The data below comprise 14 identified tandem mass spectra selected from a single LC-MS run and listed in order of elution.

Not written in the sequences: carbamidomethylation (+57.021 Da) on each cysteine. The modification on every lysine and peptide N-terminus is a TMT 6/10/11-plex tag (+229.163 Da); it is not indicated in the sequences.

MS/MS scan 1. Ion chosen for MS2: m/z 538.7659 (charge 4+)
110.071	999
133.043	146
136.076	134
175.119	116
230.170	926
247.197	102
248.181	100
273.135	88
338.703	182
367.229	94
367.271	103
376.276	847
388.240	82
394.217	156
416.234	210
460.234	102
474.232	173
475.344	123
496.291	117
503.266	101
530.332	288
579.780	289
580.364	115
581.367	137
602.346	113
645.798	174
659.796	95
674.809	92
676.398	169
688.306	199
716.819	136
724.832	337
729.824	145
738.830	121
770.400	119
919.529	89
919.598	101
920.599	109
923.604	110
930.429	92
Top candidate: GESQRCPNCGTHYK, very high
Chemical formula: C83[13C]8H144N26[15N]2O28S2
Monoisotopic mass: 2151.0355 Da
Explained intensity: 67%
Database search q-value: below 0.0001
Order not shown by the fragments: G1-E2, Q4-R5, P7-N8, H12-Y13
Matched peaks: [(110.07, "immonium H"), (133.04, "immonium C(cam)"), (136.08, "immonium Y"), (230.17, "tag ion"), (338.70, "y3(2+)"), (376.28, "y1"), (388.24, "a2"), (394.22, "b5(2+)"), (416.23, "b2"), (474.23, "b6(2+)"), (503.27, "b3"), (579.78, "b8(2+)"), (659.80, "b9(2+)"), (674.81, "y9-NH3(2+)"), (676.40, "y3"), (688.31, "b10(2+)"), (729.82, "b11-H2O(2+)"), (738.83, "b11(2+)"), (770.40, "b5-NH3"), (930.43, "b6-NH3")]

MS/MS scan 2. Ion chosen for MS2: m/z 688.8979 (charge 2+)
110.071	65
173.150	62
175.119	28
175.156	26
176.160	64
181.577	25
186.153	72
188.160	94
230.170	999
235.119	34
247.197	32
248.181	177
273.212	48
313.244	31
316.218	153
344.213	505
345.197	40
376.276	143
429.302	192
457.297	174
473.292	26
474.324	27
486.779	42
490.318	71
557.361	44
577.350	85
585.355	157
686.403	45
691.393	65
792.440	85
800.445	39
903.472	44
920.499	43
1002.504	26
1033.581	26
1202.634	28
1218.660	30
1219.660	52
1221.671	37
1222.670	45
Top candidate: NIQTNSNK, very high
Chemical formula: C52[13C]8H103N15[15N]2O19
Monoisotopic mass: 1375.7825 Da
Explained intensity: 73%
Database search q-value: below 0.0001
Order not shown by the fragments: none
Matched peaks: [(230.17, "tag ion"), (316.22, "a1"), (344.21, "b1"), (376.28, "y1"), (429.30, "a2"), (457.30, "b2"), (473.29, "y2-NH3"), (490.32, "y2"), (557.36, "a3"), (577.35, "y3"), (585.36, "b3"), (686.40, "b4"), (691.39, "y4"), (792.44, "y5"), (800.45, "b5"), (903.47, "y6-NH3"), (920.50, "y6"), (1033.58, "y7")]

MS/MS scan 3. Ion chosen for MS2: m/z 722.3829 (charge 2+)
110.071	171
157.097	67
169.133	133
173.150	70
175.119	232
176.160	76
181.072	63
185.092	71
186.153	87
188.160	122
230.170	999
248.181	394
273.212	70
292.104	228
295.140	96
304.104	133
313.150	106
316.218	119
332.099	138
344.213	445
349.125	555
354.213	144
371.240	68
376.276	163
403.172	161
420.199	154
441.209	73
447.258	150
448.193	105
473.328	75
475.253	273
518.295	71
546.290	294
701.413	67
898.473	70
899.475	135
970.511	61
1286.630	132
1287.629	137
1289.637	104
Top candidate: NMAPSQQSPVR, very high
Chemical formula: C57[13C]4H103N18[15N]O19S
Monoisotopic mass: 1442.7503 Da
Explained intensity: 46%
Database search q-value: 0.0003
Order not shown by the fragments: P4-S8, P9-V10
Matched peaks: [(175.12, "y1"), (230.17, "tag ion"), (295.14, "internal PSQ-H2O"), (313.15, "internal PSQ"), (316.22, "a1"), (344.21, "b1"), (354.21, "y3-NH3"), (371.24, "y3"), (441.21, "internal PSQQ"), (447.26, "a2"), (475.25, "b2"), (518.30, "a3"), (546.29, "b3"), (898.47, "y8")]

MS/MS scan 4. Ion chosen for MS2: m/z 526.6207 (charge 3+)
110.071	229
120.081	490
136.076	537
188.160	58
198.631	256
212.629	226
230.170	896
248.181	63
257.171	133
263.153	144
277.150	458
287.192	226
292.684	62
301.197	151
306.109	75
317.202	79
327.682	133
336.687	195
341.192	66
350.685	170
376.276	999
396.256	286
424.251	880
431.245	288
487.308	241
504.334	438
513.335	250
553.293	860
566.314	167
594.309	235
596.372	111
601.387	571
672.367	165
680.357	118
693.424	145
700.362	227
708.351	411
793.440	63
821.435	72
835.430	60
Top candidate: GHEFYNPQK, very high
Chemical formula: C67[13C]8H110N16[15N]2O19
Monoisotopic mass: 1576.8404 Da
Explained intensity: 72%
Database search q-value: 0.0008
Order not shown by the fragments: Y5-N6
Matched peaks: [(110.07, "immonium H"), (120.08, "immonium F"), (136.08, "immonium Y"), (212.63, "b2(2+)"), (230.17, "tag ion"), (277.15, "b3(2+)"), (287.19, "b1"), (292.68, "y3-NH3(2+)"), (301.20, "y3(2+)"), (350.69, "b4(2+)"), (376.28, "y1"), (396.26, "a2"), (424.25, "b2"), (487.31, "y2-NH3"), (504.33, "y2"), (553.29, "b3"), (601.39, "y3"), (672.37, "a4"), (700.36, "b4")]

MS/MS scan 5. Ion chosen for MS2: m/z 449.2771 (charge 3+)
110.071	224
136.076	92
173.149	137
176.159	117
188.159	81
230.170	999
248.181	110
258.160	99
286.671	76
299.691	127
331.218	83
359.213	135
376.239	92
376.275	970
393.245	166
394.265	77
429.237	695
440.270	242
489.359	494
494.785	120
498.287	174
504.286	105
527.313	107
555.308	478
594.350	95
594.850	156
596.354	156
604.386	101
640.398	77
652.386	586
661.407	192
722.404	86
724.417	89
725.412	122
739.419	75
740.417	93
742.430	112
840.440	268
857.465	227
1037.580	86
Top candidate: ERGIGDIK, very high
Chemical formula: C53[13C]8H106N14[15N]2O17
Monoisotopic mass: 1344.8131 Da
Explained intensity: 60%
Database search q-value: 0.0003
Order not shown by the fragments: none
Matched peaks: [(230.17, "tag ion"), (258.16, "b2(2+)"), (286.67, "b3(2+)"), (331.22, "a1"), (359.21, "b1"), (376.28, "y1"), (429.24, "b6(2+)"), (489.36, "y2"), (498.29, "b2-NH3"), (555.31, "b3-NH3"), (604.39, "y3"), (661.41, "y4"), (725.41, "b5-NH3"), (840.44, "b6-NH3"), (857.47, "b6")]

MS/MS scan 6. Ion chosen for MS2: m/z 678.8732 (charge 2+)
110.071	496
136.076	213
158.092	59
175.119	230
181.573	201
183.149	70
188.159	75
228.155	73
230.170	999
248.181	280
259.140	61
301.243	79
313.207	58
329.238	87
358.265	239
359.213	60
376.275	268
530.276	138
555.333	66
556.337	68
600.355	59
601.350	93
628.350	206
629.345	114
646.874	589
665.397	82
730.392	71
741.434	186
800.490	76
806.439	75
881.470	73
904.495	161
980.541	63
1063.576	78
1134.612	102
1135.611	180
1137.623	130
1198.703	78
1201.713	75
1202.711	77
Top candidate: M(+15.99)VSEIYLTR, high
Chemical formula: C57[13C]4H102N13[15N]O18S
Monoisotopic mass: 1355.7322 Da
Explained intensity: 47%
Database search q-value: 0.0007
Order not shown by the fragments: S3-E4, I5-T8
Matched peaks: [(136.08, "immonium Y"), (158.09, "y1-NH3"), (175.12, "y1"), (230.17, "tag ion"), (259.14, "y2-NH3"), (628.35, "b4-CH4SO"), (646.87, "p-CH4SO(2+)"), (665.40, "y5"), (741.43, "b5-CH4SO"), (881.47, "y7"), (904.50, "b6-CH4SO"), (980.54, "y8"), (1063.58, "b7-H2O")]

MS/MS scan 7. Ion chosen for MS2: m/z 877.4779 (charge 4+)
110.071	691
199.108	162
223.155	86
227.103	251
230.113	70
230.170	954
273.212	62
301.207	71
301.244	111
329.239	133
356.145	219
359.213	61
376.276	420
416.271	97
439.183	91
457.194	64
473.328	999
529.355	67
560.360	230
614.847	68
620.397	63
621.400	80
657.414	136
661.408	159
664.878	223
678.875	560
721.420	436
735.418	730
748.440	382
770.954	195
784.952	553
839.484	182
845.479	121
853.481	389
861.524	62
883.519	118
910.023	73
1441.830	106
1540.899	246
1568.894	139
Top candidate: VSIQSRPGSSQLVHIPEETQENISTSPK, very high
Chemical formula: C145[13C]8H254N40[15N]2O51
Monoisotopic mass: 3505.8782 Da
Explained intensity: 82%
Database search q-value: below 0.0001
Order not shown by the fragments: S5-S10, P16-N22
Matched peaks: [(110.07, "immonium H"), (199.11, "internal PE-CO"), (227.10, "internal PE"), (230.11, "internal TQ"), (230.17, "tag ion"), (301.24, "a1"), (329.24, "b1"), (356.15, "internal PEE"), (376.28, "y1"), (416.27, "b2"), (457.19, "internal PEET"), (473.33, "y2"), (529.36, "b3"), (560.36, "y3"), (614.85, "b10(2+)"), (657.41, "b4"), (661.41, "y4"), (678.88, "b11(2+)"), (735.42, "b12(2+)"), (748.44, "y5"), (784.95, "b13(2+)"), (853.48, "b14(2+)"), (861.52, "y6"), (883.52, "b6-NH3"), (910.02, "b15(2+)"), (1540.90, "a13"), (1568.89, "b13")]

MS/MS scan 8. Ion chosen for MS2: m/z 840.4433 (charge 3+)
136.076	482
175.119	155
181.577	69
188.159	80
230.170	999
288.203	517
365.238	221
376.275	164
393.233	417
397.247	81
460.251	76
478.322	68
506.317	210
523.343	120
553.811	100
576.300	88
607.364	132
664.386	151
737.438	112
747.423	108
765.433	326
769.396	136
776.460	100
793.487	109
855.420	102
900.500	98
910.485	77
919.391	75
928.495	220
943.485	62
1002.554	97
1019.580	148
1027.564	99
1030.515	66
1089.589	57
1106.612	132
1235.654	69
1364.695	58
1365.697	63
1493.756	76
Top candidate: YLTGTYVQEESPEGGRFK, very high
Chemical formula: C108[13C]8H177N25[15N]2O35
Monoisotopic mass: 2518.3109 Da
Explained intensity: 77%
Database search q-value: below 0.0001
Order not shown by the fragments: P12-E13, G14-R16
Matched peaks: [(136.08, "immonium Y"), (230.17, "tag ion"), (365.24, "a1"), (376.28, "y1"), (393.23, "b1"), (397.25, "y5(2+)"), (478.32, "a2"), (506.32, "b2"), (523.34, "y2"), (553.81, "y8(2+)"), (607.36, "b3"), (664.39, "b4"), (737.44, "a5"), (747.42, "b5-H2O"), (765.43, "b5"), (776.46, "y5-NH3"), (793.49, "y5"), (900.50, "a6"), (910.49, "b6-H2O"), (928.50, "b6"), (1002.55, "y7-NH3"), (1019.58, "y7"), (1027.56, "b7"), (1089.59, "y8-NH3"), (1106.61, "y8"), (1235.65, "y9"), (1364.70, "y10"), (1365.70, "y10 isotope")]

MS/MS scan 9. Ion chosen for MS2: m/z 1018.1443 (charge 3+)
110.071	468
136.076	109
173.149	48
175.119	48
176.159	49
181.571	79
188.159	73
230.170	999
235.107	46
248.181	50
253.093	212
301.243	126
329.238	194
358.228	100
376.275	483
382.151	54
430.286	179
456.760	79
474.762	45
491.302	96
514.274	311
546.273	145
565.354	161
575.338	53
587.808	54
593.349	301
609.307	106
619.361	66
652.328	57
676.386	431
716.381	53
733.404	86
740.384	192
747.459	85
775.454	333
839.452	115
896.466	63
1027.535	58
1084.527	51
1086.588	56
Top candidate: VTYM(+15.99)VHDFEEGGGVAMGMYNQDK, very high
Chemical formula: C127[13C]8H204N30[15N]2O42S3
Monoisotopic mass: 3051.4182 Da
Explained intensity: 79%
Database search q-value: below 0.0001
Order not shown by the fragments: H6-D7, F8-M16, G17-M18
Matched peaks: [(110.07, "immonium H"), (136.08, "immonium Y"), (230.17, "tag ion"), (253.09, "internal HD"), (301.24, "a1"), (329.24, "b1"), (376.28, "y1"), (430.29, "b2"), (491.30, "y2"), (546.27, "b7(2+)"), (565.35, "a3"), (575.34, "b3-H2O"), (593.35, "b3"), (619.36, "y3"), (676.39, "b4-CH4SO"), (716.38, "y4-NH3"), (733.40, "y4"), (740.38, "b4"), (775.45, "b5-CH4SO"), (839.45, "b5"), (896.47, "y5"), (1027.54, "b7-CH4SO"), (1084.53, "y7")]

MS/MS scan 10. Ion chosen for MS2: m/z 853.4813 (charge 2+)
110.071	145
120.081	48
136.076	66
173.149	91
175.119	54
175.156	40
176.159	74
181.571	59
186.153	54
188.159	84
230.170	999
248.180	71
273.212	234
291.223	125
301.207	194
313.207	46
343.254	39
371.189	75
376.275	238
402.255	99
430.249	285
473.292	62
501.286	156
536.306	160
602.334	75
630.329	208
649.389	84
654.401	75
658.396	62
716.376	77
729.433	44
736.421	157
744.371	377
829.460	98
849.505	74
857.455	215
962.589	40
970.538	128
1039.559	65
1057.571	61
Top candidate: AEAENLLSLCK, very high
Chemical formula: C68[13C]8H130N16[15N]2O23S
Monoisotopic mass: 1704.9486 Da
Explained intensity: 77%
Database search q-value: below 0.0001
Order not shown by the fragments: none
Matched peaks: [(230.17, "tag ion"), (273.21, "a1"), (301.21, "b1"), (376.28, "y1"), (402.26, "a2"), (430.25, "b2"), (473.29, "a3"), (501.29, "b3"), (536.31, "y2"), (602.33, "a4"), (630.33, "b4"), (649.39, "y3"), (716.38, "a5"), (736.42, "y4"), (744.37, "b5"), (829.46, "a6"), (849.51, "y5"), (857.46, "b6"), (962.59, "y6"), (970.54, "b7"), (1039.56, "b8-H2O"), (1057.57, "b8")]

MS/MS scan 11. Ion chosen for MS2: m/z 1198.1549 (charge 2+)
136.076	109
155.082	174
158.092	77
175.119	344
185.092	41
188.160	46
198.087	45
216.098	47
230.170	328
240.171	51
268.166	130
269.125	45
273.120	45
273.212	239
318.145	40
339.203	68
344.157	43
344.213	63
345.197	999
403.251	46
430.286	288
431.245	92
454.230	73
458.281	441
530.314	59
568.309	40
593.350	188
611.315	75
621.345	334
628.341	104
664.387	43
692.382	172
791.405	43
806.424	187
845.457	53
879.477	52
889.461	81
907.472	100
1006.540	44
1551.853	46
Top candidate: NSVLSDPGLDSPQTSPVILAR, high
Chemical formula: C101[13C]4H176N27[15N]O35
Monoisotopic mass: 2394.2957 Da
Explained intensity: 19%
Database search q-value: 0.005
Order not shown by the fragments: L4-D6, P7-A20
Matched peaks: [(158.09, "y1-NH3"), (175.12, "y1"), (230.17, "tag ion"), (344.21, "b1"), (403.25, "a2"), (431.25, "b2"), (530.31, "b3"), (845.46, "b6")]

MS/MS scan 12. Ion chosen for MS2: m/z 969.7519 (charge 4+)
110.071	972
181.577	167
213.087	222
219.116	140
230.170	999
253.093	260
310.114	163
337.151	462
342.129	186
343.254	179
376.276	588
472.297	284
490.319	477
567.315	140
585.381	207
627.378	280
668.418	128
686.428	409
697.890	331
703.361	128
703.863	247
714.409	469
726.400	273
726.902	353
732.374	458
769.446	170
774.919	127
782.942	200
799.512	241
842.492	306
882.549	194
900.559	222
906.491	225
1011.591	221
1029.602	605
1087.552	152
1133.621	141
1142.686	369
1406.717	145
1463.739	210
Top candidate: IELTLTELHDGLPDETANLLNEQNCVSHNK, very high
Chemical formula: C160[13C]8H273N43[15N]2O57S
Monoisotopic mass: 3874.9777 Da
Explained intensity: 75%
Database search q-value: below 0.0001
Order not shown by the fragments: H9-D10, P13-Q23, N24-V26
Matched peaks: [(110.07, "immonium H"), (213.09, "internal PD"), (230.17, "tag ion"), (253.09, "internal HD"), (310.11, "internal HDG"), (342.13, "internal PDE"), (343.25, "b1"), (376.28, "y1"), (472.30, "b2"), (490.32, "y2"), (585.38, "b3"), (627.38, "y3"), (668.42, "b4-H2O"), (686.43, "b4"), (697.89, "b10(2+)"), (714.41, "y4"), (726.40, "b11(2+)"), (726.90, "b11(2+) isotope"), (782.94, "b12(2+)"), (799.51, "b5"), (882.55, "b6-H2O"), (900.56, "b6"), (1011.59, "b7-H2O"), (1029.60, "b7"), (1087.55, "y7"), (1142.69, "b8")]

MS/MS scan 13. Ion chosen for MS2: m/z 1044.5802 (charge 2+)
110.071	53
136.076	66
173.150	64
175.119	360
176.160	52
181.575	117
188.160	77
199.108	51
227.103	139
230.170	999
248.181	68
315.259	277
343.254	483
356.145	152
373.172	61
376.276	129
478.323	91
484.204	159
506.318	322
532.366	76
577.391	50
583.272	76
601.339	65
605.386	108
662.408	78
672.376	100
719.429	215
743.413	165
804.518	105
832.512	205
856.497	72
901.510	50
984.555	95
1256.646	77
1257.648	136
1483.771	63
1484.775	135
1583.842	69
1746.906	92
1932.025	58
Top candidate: LYVGGLPEEQVATVLDR, very high
Chemical formula: C91[13C]4H155N22[15N]O29
Monoisotopic mass: 2087.1466 Da
Explained intensity: 71%
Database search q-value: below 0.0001
Order not shown by the fragments: P7-E9, Q10-D16
Matched peaks: [(136.08, "immonium Y"), (175.12, "y1"), (199.11, "internal PE-CO"), (227.10, "internal PE"), (230.17, "tag ion"), (315.26, "a1"), (343.25, "b1"), (356.15, "internal PEE"), (478.32, "a2"), (484.20, "internal PEEQ"), (506.32, "b2"), (577.39, "a3"), (583.27, "internal PEEQV"), (605.39, "b3"), (662.41, "b4"), (719.43, "b5"), (804.52, "a6"), (832.51, "b6"), (901.51, "y8"), (1256.65, "y11"), (1483.77, "y14")]

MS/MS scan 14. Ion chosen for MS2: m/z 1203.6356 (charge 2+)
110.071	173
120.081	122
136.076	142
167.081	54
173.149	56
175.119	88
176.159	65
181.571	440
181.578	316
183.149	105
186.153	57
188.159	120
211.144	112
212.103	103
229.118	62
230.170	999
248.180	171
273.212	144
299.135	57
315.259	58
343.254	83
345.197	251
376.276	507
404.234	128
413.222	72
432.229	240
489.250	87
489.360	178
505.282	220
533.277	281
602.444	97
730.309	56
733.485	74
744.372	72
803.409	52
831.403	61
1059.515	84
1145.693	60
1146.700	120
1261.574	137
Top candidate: DSTPNSLDSDPLMAMLLK, very high
Chemical formula: C98[13C]8H178N22[15N]2O34S2
Monoisotopic mass: 2405.2588 Da
Explained intensity: 57%
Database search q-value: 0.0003
Order not shown by the fragments: P4-N5, L7-D8, S9-D10, P11-A14
Matched peaks: [(230.17, "tag ion"), (299.14, "internal PNS"), (345.20, "b1"), (376.28, "y1"), (404.23, "a2"), (413.22, "internal PLMA"), (432.23, "b2"), (489.36, "y2"), (505.28, "a3"), (533.28, "b3"), (602.44, "y3"), (733.49, "y4"), (744.37, "b5"), (803.41, "a6"), (831.40, "b6"), (1059.52, "b8"), (1145.69, "y8"), (1261.57, "b10")]

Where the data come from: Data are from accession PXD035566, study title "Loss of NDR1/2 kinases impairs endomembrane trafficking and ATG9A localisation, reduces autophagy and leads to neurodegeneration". Source organism: Mus musculus. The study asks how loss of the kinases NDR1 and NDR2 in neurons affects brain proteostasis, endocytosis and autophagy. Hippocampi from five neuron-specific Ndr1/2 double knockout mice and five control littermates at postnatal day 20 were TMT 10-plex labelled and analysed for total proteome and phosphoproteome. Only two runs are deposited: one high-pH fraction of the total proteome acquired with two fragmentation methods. Hippocampus lysis, trypsin digestion, TMT 10-plex labelling, pooling, C18 cleanup, sequential TiO2/Fe-NTA phosphoenrichment (flow-through for total proteome), high-pH reversed-phase fractionation; DDA on Orbitrap Eclipse with HCD MS2 or SPS MS3. Recorded for this sample: strain: C57BL/6J background; material: hippocampus; time: postnatal day 20; extract: total proteome (phospho-enrichment flow-through), high-pH reversed-phase fraction; tmt mix: 5 control and 5 Ndr1/2 double knockout hippocampi; fraction: high-pH fraction 4. Enzyme used for proteolysis: trypsin. Note that the data were acquired on Orbitrap Eclipse with HCD fragmentation.